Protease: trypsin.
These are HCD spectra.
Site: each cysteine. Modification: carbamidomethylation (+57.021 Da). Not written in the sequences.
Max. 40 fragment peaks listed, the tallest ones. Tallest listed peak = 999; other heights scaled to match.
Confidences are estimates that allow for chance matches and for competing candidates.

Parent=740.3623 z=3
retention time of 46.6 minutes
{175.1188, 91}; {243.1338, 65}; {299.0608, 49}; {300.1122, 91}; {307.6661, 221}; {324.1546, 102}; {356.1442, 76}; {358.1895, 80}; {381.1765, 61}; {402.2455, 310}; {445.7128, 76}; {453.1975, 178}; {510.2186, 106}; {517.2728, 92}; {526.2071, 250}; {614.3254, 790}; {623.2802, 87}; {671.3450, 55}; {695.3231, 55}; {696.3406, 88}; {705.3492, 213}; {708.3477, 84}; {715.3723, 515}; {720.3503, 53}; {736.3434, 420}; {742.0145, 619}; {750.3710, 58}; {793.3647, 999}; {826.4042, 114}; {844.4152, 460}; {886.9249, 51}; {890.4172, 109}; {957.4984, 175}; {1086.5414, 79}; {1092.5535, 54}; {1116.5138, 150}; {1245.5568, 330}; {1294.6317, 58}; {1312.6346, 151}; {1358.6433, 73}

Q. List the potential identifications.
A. CRPEPLGPPEELQ[Deamidated]TPDGAVR [0.99]

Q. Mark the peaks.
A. 175.12: y1, 243.13: int. EL, 300.11: b2-17, 307.67: y6^2+, 324.15: int. PEP, 356.14: int. PEE, 358.19: y7^2+, 381.18: int. GPPE, 402.25: y4, 445.71: b8-17^2+, 453.20: int. PPEE, 517.27: y5, 526.21: b4-17, 614.33: y6, 623.28: b11-17^2+, 695.32: int. PPEELQ[Deamidated], 696.34: y13-18^2+, 705.35: y13^2+, 715.37: y7, 736.34: b6-17, 793.36: b7-17, 826.40: y8-18, 844.42: y8, 890.42: b8-17, 957.50: y9, 1086.54: y10, 1116.51: b10-17, 1245.56: b11-17, 1294.63: y12-18, 1312.63: y12, 1358.64: b12-17